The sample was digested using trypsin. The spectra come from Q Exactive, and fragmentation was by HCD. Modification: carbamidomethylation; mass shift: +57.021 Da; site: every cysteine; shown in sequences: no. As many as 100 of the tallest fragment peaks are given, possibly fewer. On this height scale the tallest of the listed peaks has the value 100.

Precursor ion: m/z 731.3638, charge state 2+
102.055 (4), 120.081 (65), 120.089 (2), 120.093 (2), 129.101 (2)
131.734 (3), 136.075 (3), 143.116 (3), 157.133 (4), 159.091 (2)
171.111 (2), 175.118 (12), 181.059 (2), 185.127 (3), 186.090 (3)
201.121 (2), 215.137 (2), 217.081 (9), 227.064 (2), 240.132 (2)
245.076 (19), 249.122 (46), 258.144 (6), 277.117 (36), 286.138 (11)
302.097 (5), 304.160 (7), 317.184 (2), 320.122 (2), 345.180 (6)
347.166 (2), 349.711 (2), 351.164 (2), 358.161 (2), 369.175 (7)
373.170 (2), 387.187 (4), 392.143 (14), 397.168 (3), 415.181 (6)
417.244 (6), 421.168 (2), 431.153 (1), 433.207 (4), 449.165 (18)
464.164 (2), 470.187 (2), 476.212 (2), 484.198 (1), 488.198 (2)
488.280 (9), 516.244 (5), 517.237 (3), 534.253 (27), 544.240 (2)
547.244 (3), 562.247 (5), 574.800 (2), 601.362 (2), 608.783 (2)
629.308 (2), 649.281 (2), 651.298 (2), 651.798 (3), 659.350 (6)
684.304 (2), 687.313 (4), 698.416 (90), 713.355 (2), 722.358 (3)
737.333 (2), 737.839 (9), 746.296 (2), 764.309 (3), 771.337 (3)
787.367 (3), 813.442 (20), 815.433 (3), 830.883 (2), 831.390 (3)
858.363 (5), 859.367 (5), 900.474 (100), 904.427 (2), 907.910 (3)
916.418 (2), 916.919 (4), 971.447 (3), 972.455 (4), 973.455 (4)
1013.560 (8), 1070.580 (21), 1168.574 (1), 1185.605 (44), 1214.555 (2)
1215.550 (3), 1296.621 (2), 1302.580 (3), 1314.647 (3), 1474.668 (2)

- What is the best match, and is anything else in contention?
  1. FEN[Deamidated]GISDPIALER, almost certain

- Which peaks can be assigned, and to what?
  102.06 → Imm-E
120.08 → Imm-F
143.12 → internal GI-CO
157.13 → internal IA-CO
171.11 → internal GI
175.12 → y1
185.13 → internal IA
201.12 → internal IS
217.08 → internal EN[Deamidated]-CO
227.06 → internal EN[Deamidated]-H2O
240.13 → internal GIS-H2O
245.08 → internal EN[Deamidated]
249.12 → a2
258.14 → internal GIS
277.12 → b2
286.14 → internal N[Deamidated]GI
302.10 → internal EN[Deamidated]G
304.16 → y2
349.71 → y6²⁺
373.17 → internal N[Deamidated]GIS
392.14 → b3
415.18 → internal EN[Deamidated]GI
417.24 → y3
421.17 → a4
431.15 → b4-H2O
449.17 → b4
488.28 → y4
534.25 → a5
544.24 → b5-H2O
562.25 → b5
601.36 → y5
649.28 → b6
698.42 → y6
722.36 → precursor-H2O²⁺
746.30 → b7-H2O
764.31 → b7
813.44 → y7
900.47 → y8
1013.56 → y9
1070.58 → y10
1168.57 → y11-NH3
1185.61 → y11
1314.65 → y12

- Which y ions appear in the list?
  y1, y2, y3, y4, y5, y6, y7, y8, y9, y10, y11 and y12.